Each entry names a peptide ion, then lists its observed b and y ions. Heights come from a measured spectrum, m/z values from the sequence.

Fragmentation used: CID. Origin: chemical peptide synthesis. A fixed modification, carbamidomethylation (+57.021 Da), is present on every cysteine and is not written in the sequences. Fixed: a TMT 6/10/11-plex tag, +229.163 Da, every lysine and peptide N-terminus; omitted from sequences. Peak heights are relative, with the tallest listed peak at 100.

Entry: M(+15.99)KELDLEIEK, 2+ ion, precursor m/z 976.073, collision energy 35
376.2757	29	y(1)
377.2056	6	b(1)
505.3183	18	y(2)
546.3122	1	b(5) 2+
618.4024	30	y(3)
667.3755	3	b(7) 2+
723.9175	2	b(8) 2+
734.4635	2	b(2)
747.4450	7	y(4)
787.9739	19	y(9) 2+
860.5291	100	y(5)
863.5061	10	b(3)
1088.6400	11	y(7)
1091.6171	62	b(5)
1204.7012	4	b(6)
1217.6826	6	y(8)
1333.7438	18	b(7)
1446.8279	9	b(8)
1574.9406	3	y(9)
1575.8704	19	b(9)

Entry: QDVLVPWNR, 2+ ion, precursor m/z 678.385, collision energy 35
289.1619	1	y(2)
358.2288	12	b(1)
473.2557	76	b(2)
475.2412	2	y(3)
572.3242	78	b(3)
671.3624	7	y(5)
685.4082	43	b(4)
784.4766	100	b(5)
881.5294	1	b(6)
883.5148	63	y(7)
998.5418	21	y(8)
1067.6086	3	b(7)
1181.6516	6	b(8)

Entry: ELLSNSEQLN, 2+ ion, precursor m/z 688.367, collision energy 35
246.1448	25	y(2)
359.2128	8	b(1)
374.2034	17	y(3)
472.2969	17	b(2)
503.2460	8	y(4)
585.3809	83	b(3)
590.2780	17	y(5)
672.4130	25	b(4)
786.4559	33	b(5)
791.3530	42	y(7)
873.4879	33	b(6)
904.4371	8	y(8)
1002.5305	50	b(7)
1130.5891	100	b(8)
1243.6731	17	b(9)

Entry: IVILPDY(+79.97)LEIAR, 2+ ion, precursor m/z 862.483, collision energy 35
343.2543	36	b(1)
359.2401	6	y(3)
442.3227	56	b(2)
488.2827	2	y(4)
528.7417	2	y(8) 2+
555.4067	80	b(3)
601.3668	2	y(5)
641.8258	1	y(10) 2+
668.4908	72	b(4)
765.5436	3	b(5)
844.3964	43	y(6)
880.5705	22	b(6)
959.4234	7	y(7)
1056.4762	100	y(8)
1123.6002	4	b(7)
1169.5602	70	y(9)
1236.6842	2	b(8)
1282.6443	39	y(10)
1365.7268	10	b(9)
1381.7126	37	y(11)
1478.8109	5	b(10)
1549.8480	7	b(11)

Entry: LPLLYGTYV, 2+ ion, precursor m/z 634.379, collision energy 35
281.1496	50	y(2)
343.2543	10	b(1)
439.2187	20	y(4)
553.3911	20	b(3)
602.2820	60	y(5)
666.4752	60	b(4)
715.3661	10	y(6)
829.5385	60	b(5)
886.5599	20	b(6)
925.5029	20	y(8)
987.6076	100	b(7)

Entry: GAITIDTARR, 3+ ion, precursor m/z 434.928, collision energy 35
175.1190	12	y(1)
201.6322	1	y(3) 2+
252.1561	100	y(4) 2+
309.6695	7	y(5) 2+
331.2201	1	y(2)
358.2288	6	b(2)
366.2116	4	y(6) 2+
402.2572	2	y(3)
416.7354	4	y(7) 2+
471.3128	13	b(3)
473.2774	2	y(8) 2+
503.3049	4	y(4)
508.7960	2	y(9) 2+
564.8323	39	b(9) 2+
572.3605	26	b(4)
618.3318	4	y(5)
685.4446	3	b(5)
800.4716	33	b(6)

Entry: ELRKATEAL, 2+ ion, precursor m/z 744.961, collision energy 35
359.2128	8	b(1)
472.2969	3	b(2)
493.3316	7	b(4) 2+
509.3163	10	y(7) 2+
528.8502	6	b(5) 2+
565.8584	94	y(8) 2+
579.3740	15	b(6) 2+
628.3979	7	b(3)
643.8953	100	b(7) 2+
679.4138	75	b(8) 2+
861.5243	10	y(6)
1017.6254	4	y(7)
1056.6930	1	b(5)
1130.7095	11	y(8)
1157.7407	2	b(6)

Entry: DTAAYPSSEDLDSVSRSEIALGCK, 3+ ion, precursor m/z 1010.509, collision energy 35
345.1971	6	b(1)
376.2757	4	y(1)
446.2448	6	b(2)
517.2819	14	b(3)
536.3064	2	y(2)
588.3190	27	b(4)
593.3278	15	y(3)
675.3741	2	y(10) 2+
706.4119	9	y(4)
724.9083	2	y(11) 2+
751.3824	34	b(5)
768.4243	100	y(12) 2+
777.4490	12	y(5)
825.9377	2	y(13) 2+
848.4351	2	b(6)
882.4798	57	y(14) 2+
890.5331	13	y(6)
935.4672	2	b(7)
939.9933	11	y(15) 2+
962.4603	4	b(16) 2+
1019.5757	2	y(7)
1048.0305	2	y(17) 2+
1070.4976	13	b(18) 2+
1091.5466	5	y(18) 2+
1106.6077	9	y(8)
1127.0397	7	b(19) 2+
1140.0730	61	y(19) 2+
1151.5417	4	b(9)
1162.5582	11	b(20) 2+
1219.1002	10	b(21) 2+
1221.6046	17	y(20) 2+
1247.6110	3	b(22) 2+
1257.1232	15	y(21) 2+
1266.5687	20	b(10)
1292.6417	11	y(22) 2+
1327.6263	4	b(23) 2+
1343.1655	20	y(23) 2+
1349.7408	2	y(10)
1379.6528	5	b(11)
1494.6798	21	b(12)
1535.8413	5	y(12)
1680.7802	1	b(14)

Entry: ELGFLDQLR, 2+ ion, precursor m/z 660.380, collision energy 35
288.2030	2	y(2)
359.2128	20	b(1)
416.2616	81	y(3)
472.2969	14	b(2)
529.3184	9	b(3)
531.2885	4	y(4)
644.3726	4	y(5)
676.3867	21	b(4)
789.4708	20	b(5)
791.4410	4	y(6)
848.4625	19	y(7)
904.4977	100	b(6)
961.5466	23	y(8)
1032.5563	17	b(7)
1145.6404	10	b(8)

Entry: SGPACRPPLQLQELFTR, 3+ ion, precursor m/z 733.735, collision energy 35
276.1666	2	y(2)
317.2022	6	b(1)
374.2237	6	b(2)
423.2350	3	y(3)
429.7263	15	b(6) 2+
471.2765	2	b(3)
526.7791	1	b(8) 2+
536.3191	29	y(4)
542.3136	15	b(4)
574.3271	1	y(9) 2+
583.3211	8	b(9) 2+
622.8535	4	y(10) 2+
647.3504	29	b(10) 2+
665.3617	8	y(5)
671.3799	37	y(11) 2+
702.3442	17	b(5)
703.8924	33	b(11) 2+
767.9217	26	b(12) 2+
793.4203	9	y(6)
829.4458	2	y(13) 2+
832.4430	100	b(13) 2+
858.4453	8	b(6)
864.9644	3	y(14) 2+
888.9850	49	b(14) 2+
906.5043	12	y(7)
913.4907	23	y(15) 2+
942.0015	35	y(16) 2+
955.4981	2	b(7)
962.5192	28	b(15) 2+
1013.0431	31	b(16) 2+
1034.5629	8	y(8)
1147.6470	2	y(9)
1165.6349	2	b(9)
1244.6997	5	y(10)
1293.6935	1	b(10)
1341.7526	28	y(11)

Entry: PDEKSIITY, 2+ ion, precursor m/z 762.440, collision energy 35
442.2499	28	b(2)
464.7788	5	b(4) 2+
508.2949	21	b(5) 2+
509.2970	2	y(4)
541.8184	3	y(7) 2+
564.8369	42	b(6) 2+
571.2925	8	b(3)
599.3318	3	y(8) 2+
621.3789	100	b(7) 2+
671.9028	31	b(8) 2+
928.5504	1	b(4)
953.5869	6	y(6)
1082.6295	20	y(7)
1128.6665	3	b(6)
1241.7506	2	b(7)

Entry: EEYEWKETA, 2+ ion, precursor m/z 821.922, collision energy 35
359.2128	14	b(1)
488.2554	29	b(2)
651.3187	13	b(3)
662.3529	52	b(6) 2+
677.4031	16	y(4)
726.8742	100	b(7) 2+
777.3980	58	b(8) 2+
780.3613	41	b(4)
863.4824	39	y(5)
966.4406	12	b(5)
992.5250	15	y(6)
1155.5884	29	y(7)
1284.6310	14	y(8)